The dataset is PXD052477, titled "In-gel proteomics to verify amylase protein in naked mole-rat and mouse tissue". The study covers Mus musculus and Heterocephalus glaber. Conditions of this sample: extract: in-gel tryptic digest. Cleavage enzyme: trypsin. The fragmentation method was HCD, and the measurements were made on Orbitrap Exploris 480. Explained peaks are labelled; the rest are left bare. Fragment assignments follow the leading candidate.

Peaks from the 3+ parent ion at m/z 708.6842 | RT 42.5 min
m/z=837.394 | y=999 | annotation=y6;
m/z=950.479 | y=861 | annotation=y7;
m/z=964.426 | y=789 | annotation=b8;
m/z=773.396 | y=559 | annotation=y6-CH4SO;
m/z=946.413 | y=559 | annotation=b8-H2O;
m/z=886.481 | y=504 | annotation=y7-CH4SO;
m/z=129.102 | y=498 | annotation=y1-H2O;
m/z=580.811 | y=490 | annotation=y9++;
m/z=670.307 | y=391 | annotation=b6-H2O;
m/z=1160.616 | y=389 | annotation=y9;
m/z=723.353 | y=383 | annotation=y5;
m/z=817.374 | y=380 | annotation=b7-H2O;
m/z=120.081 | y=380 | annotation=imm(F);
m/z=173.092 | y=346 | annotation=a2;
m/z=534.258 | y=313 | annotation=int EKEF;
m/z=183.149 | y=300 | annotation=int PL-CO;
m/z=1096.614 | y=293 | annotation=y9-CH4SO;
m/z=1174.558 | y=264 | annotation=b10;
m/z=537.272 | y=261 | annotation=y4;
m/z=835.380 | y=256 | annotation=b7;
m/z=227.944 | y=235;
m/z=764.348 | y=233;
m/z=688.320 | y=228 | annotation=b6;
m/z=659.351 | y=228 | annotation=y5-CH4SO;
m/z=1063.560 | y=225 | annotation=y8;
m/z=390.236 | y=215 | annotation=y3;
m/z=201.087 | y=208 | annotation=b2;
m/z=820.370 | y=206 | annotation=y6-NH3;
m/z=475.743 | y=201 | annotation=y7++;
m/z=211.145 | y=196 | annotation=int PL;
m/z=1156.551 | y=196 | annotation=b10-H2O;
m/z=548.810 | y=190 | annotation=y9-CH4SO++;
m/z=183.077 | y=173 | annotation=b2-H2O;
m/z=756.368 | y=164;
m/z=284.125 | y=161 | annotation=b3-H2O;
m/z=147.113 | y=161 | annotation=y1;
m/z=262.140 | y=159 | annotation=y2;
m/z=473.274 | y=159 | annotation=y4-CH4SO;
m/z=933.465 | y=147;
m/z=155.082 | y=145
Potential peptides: {"EATEKEFEPLLNWM(+15.99)KDK": "99%"}
Chemical formula: C95H146N22O31S
Theoretical neutral mass: 2123.0245 Da
Precursor error: +2.9 ppm
Share of listed intensity explained: 93%
Precursor neutral mass: 2123.031 Da
Order not shown by the fragments: E1-A2, T3-E6